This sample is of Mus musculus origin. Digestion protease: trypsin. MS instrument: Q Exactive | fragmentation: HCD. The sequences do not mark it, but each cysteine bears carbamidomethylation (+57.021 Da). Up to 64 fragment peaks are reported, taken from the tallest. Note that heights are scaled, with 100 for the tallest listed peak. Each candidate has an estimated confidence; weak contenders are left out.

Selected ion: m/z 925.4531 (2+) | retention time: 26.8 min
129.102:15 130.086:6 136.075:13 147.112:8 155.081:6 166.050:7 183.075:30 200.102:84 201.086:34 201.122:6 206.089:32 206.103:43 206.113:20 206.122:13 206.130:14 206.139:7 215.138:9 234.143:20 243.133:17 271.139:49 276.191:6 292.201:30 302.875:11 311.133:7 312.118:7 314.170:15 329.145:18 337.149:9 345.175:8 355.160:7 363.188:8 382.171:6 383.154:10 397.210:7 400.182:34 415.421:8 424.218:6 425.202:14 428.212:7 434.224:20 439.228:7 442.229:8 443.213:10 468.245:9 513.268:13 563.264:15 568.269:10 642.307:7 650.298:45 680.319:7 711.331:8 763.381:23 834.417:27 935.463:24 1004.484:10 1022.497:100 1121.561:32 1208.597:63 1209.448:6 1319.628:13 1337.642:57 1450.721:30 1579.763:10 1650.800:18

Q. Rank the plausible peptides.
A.
#1 AQAELESVSTALSEAESK | 99%

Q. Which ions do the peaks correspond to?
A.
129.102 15 y1-H2O
130.086 6 y1-NH3
136.075 13 ?
147.112 8 y1
155.081 6 ?
166.050 7 ?
183.075 30 b2-NH3
200.102 84 b2
201.086 34 int(AE)
201.122 6 int(LS)
206.089 32 ?
206.103 43 ?
206.113 20 ?
206.122 13 ?
206.130 14 ?
206.139 7 ?
215.138 9 int(EL-CO)
234.143 20 y2
243.133 17 int(EL)
271.139 49 b3
276.191 6 ?
292.201 30 ?
302.875 11 ?
311.133 7 int(QAE-H2O)
312.118 7 ?
314.170 15 int(AEL)
329.145 18 int(QAE)
337.149 9 ?
345.175 8 y3-H2O
355.160 7 ?
363.188 8 y3
382.171 6 b4-H2O
383.154 10 b4-NH3
397.210 7 ?
400.182 34 b4
415.421 8 ?
424.218 6 ?
425.202 14 ?
428.212 7 ?
434.224 20 y4
439.228 7 ?
442.229 8 int(QAEL)
443.213 10 int(AELE)
468.245 9 ?
513.268 13 b5
563.264 15 y5
568.269 10 ?
642.307 7 b6
650.298 45 y6
680.319 7 ?
711.331 8 b7-H2O
763.381 23 y7
834.417 27 y8
935.463 24 y9
1004.484 10 y10-H2O
1022.497 100 y10
1121.561 32 y11
1208.597 63 y12
1209.448 6 ?
1319.628 13 y13-H2O
1337.642 57 y13
1450.721 30 y14
1579.763 10 y15
1650.800 18 y16

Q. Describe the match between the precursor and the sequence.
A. The calculated value is m/z 925.4549, and the resulting error is -2.0 ppm.